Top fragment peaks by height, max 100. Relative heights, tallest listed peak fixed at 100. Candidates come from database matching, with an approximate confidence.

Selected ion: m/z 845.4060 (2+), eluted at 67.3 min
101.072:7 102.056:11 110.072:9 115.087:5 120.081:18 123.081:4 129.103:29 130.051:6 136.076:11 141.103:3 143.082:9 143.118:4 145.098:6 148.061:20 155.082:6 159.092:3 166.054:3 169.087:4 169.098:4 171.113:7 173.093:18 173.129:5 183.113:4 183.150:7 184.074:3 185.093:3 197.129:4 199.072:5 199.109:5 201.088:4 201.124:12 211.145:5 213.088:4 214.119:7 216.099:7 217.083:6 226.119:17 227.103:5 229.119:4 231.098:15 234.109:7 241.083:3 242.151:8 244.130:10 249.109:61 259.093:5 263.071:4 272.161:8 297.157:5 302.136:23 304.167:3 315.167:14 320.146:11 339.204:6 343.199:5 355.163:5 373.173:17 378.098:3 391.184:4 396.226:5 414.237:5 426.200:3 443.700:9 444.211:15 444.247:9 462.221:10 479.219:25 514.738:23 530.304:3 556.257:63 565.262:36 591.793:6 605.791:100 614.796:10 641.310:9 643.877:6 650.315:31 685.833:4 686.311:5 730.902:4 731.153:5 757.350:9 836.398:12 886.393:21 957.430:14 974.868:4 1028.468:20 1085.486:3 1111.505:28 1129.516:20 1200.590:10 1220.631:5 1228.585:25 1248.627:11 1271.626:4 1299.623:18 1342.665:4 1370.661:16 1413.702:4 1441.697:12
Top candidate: (ac)-SAEREAAEAATVAAATE
P(correct): 0.99
Close rivals: none
PTMs: acetylation on the N-terminus; Monoisotopic mass: 1688.7853 Da; Mass error: +7.2 ppm; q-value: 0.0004; Observed mass: 1688.797 Da
Ions assigned:
mz,ion
605.791,b12-H2O 2+
556.257,b11-H2O 2+
249.109,y2
565.262,b11 2+
650.315,b13 2+
1111.505,b11-H2O
479.219,b9 2+
1228.585,b12
514.738,b10 2+
302.136,a3
886.393,b8
1028.468,b10
1129.516,b11
148.061,y1
1299.623,b13
173.093,a2
373.173,y4-H2O
226.119,internal-AAT-H2O
1370.661,b14
444.211,y5-H2O
231.098,y2-H2O
315.167,internal-AAAT
957.430,b9
201.124,internal-TV
1441.697,b15
836.398,p-H2O 2+
102.056,a1
320.146,y3
244.130,internal-AAT
1200.590,a12
462.221,y5
614.796,b12 2+
143.082,internal-AA
443.700,b8 2+
641.310,b13-H2O 2+
757.350,b7
242.151,internal-VAA
272.161,internal-ATV
214.119,internal-AAA
171.113,internal-VA
130.051,b1
686.311,b6
115.087,internal-AA-CO
173.129,internal-TV-CO
343.199,internal-AATV
201.088,b2
685.833,b14 2+
1271.626,a13
391.184,y4
1413.702,a15
1342.665,y14-H2O
183.113,internal-TV-H2O
143.118,internal-VA-CO

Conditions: The specimen is from Mus musculus. Sample conditions: material: brain; strain: C57BL/KS; genotype: Lepr db/+; health: lean control; time: age 15 weeks. Which protease was used? None; the peptides were measured undigested. Note that fragmentation was by HCD.